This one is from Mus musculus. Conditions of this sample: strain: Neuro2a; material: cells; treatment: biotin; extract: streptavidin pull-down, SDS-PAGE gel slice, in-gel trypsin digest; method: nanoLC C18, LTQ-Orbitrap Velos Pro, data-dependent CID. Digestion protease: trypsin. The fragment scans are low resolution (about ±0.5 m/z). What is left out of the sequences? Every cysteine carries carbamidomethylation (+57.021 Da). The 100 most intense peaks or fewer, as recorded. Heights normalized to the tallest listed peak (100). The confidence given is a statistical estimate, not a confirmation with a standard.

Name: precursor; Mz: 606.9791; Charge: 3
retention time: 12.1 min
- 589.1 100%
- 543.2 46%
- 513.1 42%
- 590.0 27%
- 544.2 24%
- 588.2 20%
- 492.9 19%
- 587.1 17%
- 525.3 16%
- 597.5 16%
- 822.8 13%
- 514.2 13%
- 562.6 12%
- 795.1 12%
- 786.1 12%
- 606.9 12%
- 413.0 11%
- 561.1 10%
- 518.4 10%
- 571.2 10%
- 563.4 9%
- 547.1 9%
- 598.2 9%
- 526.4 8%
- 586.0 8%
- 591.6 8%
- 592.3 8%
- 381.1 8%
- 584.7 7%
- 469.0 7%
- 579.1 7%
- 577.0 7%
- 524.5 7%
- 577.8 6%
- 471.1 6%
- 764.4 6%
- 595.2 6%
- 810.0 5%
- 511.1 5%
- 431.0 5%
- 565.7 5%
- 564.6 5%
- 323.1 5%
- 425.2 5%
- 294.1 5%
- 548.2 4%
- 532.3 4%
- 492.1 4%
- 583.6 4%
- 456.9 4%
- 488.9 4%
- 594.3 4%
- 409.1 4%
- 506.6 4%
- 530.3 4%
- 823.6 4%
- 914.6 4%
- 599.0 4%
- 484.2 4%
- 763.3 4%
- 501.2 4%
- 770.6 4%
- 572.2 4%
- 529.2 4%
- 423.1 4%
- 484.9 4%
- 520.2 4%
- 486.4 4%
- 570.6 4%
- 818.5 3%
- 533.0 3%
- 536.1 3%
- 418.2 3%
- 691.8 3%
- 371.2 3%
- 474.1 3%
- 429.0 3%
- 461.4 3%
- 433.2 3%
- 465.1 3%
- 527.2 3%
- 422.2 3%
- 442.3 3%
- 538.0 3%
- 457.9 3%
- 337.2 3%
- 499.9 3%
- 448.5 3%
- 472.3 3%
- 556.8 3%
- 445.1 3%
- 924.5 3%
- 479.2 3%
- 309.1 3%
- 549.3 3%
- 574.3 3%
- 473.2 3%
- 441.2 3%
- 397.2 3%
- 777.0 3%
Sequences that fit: {"TEPPVFTAASSNSELIR": 0.90}
PTMs: none
Molecular formula: C79H127N21O28
Calculated mass: 1817.9159 Da
Bond coverage: 5 of 16
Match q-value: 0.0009
Source protein: Deubiquitinating protein VCPIP1 (Vcpip1, Q8CDG3)
Residues: 1066-1082
Species: Mus musculus
Measured neutral mass: 1817.915 Da
Residues whose order the peaks leave open: T1-E2, V5-S10, S11-S13, E14-I16
Interpreted peaks: 530.3 is y4 | 818.5 is y7 | 795.1 is y15^2 | 425.2 is b4 | 822.8 is b16^2 | 786.1 is y15-H2O^2